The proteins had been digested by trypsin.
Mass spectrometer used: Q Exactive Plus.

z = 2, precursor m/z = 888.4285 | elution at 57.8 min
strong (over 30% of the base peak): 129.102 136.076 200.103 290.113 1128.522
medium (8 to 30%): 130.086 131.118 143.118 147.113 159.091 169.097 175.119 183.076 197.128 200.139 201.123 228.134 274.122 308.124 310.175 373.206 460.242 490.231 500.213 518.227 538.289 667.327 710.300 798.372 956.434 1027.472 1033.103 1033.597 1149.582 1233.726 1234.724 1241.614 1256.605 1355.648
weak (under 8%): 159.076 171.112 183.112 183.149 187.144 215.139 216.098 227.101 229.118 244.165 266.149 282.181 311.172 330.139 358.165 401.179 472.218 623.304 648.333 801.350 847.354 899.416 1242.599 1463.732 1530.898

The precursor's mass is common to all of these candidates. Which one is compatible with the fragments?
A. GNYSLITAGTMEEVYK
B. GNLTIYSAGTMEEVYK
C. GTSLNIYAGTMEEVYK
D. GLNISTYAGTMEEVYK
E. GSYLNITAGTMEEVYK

Candidate E: GSYLNITAGTMEEVYK. Count of matched b and y ions: 11 for A, 8 for B, 9 for C, 9 for D and 13 for E.

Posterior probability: 99%
Fragment annotation:
147.11	y1
310.18	y2
538.29	y4
667.33	y5
798.37	y6
899.42	y7
956.43	y8
1027.47	y9
1128.52	y10
1241.61	y11
1355.65	y12
308.12	b3
648.33	b6
129.10	y1-H2O
130.09	y1-NH3
290.11	b3-H2O
518.23	b5-NH3
159.08	int. GT
187.14	int. IT-CO
197.13	int. IT-H2O
200.14	int. LN-CO
201.12	int. EV-CO
215.14	int. IT
228.13	int. LN
229.12	int. EV
136.08	immonium Y